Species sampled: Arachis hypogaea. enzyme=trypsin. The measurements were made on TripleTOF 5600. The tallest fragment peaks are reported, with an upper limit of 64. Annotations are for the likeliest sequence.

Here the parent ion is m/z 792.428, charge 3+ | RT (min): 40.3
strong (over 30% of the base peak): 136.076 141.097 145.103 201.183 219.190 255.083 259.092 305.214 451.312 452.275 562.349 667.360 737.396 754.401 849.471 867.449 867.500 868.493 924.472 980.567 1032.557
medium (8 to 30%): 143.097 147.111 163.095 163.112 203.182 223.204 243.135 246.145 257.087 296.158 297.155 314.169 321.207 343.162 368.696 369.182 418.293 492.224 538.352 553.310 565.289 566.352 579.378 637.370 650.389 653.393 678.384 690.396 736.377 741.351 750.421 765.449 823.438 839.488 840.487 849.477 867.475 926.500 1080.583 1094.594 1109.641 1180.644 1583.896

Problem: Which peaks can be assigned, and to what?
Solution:
y1	451.312
y2	579.378
y4	823.438
y5	924.472
y7	1094.594
b1	452.275
b3	667.360
b4	754.401
b5	867.500
b6	980.567
b8	1180.644
y2-NH3	562.349
y3-H2O	690.396
b4-H2O	736.377
b5-H2O	849.477
a5	839.488
int(LEA-H2O)	296.158
int(LEA)	314.169

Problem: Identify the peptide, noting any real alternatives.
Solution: (itraq8)-FTNSLLEATGLTDEQK(itraq8) (0.99)

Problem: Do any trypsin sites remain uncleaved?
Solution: It has none.

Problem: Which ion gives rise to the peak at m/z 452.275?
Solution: The peak at m/z 452.275 belongs to b1, i.e. the first residue (F), charge 1+.

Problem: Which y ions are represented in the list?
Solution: y1, y2, y4, y5 and y7.